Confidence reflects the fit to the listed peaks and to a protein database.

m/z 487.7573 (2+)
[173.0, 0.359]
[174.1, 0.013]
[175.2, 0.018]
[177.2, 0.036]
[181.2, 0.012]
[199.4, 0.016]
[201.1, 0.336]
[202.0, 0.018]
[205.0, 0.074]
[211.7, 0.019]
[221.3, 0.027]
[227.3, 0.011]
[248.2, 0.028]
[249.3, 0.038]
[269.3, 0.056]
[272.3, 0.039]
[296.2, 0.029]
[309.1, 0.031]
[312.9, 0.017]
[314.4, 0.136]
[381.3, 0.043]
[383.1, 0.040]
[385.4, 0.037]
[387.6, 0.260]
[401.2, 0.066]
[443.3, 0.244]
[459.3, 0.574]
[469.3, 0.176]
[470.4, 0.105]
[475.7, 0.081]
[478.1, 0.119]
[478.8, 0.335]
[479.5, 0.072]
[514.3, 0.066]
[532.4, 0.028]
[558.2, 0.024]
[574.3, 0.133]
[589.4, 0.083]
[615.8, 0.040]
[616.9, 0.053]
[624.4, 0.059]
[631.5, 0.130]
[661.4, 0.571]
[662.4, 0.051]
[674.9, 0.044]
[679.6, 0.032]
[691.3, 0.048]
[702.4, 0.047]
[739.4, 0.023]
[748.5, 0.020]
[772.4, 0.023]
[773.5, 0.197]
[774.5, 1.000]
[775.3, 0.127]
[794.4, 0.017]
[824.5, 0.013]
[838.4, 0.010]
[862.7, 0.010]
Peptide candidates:
1. SIISMFDR[Label:13C(6)] 0.99
Intensity explained: 59%
Bonds covered: 5 of 7
Species: Homo sapiens
Measured neutral mass: 973.500 Da
Stretches of unproven order: S1-I2, F6-D7
Fragment assignments: 173.0 (a2) | 181.2 (y1) | 201.1 (b2) | 314.4 (b3) | 387.6 (y6 2+) | 401.2 (b4) | 443.3 (y3) | 478.8 (prec-H2O 2+) | 514.3 (b5-H2O) | 532.4 (b5) | 574.3 (y4) | 661.4 (y5) | 662.4 (y5 iso1) | 774.5 (y6) | 775.3 (y6 iso1) | 794.4 (b7)

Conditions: This sample is of Homo sapiens origin. SILAC (light/medium/heavy) GFP-Trap IP, SDS-PAGE, ten gel slices, in-gel trypsin digestion, nanoLC on LTQ Orbitrap Elite, CID in ion trap. Recorded for this sample: strain: Flp-In T-REx 293; material: cells; time: 3 h induction. The enzyme used for digestion was trypsin. Spectra were acquired on LTQ Orbitrap Elite. The fragment scans are low resolution (about ±0.5 m/z).